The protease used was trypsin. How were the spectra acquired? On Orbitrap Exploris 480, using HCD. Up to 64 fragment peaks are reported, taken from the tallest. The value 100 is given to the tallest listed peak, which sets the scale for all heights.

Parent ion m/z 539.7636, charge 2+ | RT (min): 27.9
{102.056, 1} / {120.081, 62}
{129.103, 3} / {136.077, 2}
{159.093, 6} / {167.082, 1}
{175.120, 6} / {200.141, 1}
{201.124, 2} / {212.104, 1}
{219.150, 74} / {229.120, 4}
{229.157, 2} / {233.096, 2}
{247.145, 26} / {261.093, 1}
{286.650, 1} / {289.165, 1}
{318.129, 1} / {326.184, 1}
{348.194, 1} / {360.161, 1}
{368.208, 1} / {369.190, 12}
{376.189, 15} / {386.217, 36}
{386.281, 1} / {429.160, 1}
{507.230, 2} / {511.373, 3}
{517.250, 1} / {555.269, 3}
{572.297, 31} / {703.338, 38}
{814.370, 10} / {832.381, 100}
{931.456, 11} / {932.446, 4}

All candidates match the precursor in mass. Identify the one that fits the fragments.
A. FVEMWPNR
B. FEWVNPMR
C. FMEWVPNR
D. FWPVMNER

Choice A, FVEMWPNR. A count of matched b and y ions gives 11 for A, 3 for B, 4 for C and 2 for D.

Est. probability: 0.99
Identified fragments: 175.120 (y1) | 289.165 (y2) | 386.217 (y3) | 572.297 (y4) | 286.650 (y4²⁺) | 703.338 (y5) | 832.381 (y6) | 931.456 (y7) | 247.145 (b2) | 376.189 (b3) | 507.230 (b4) | 368.208 (y3-H2O) | 369.190 (y3-NH3) | 555.269 (y4-NH3) | 814.370 (y6-H2O) | 219.150 (a2) | 348.194 (a3) | 201.124 (internal VE-CO) | 212.104 (internal PN) | 229.120 (internal VE) | 233.096 (internal EM-CO) | 261.093 (internal EM) | 318.129 (internal MW) | 360.161 (internal VEM) | 102.056 (immonium E) | 120.081 (immonium F) | 159.093 (immonium W)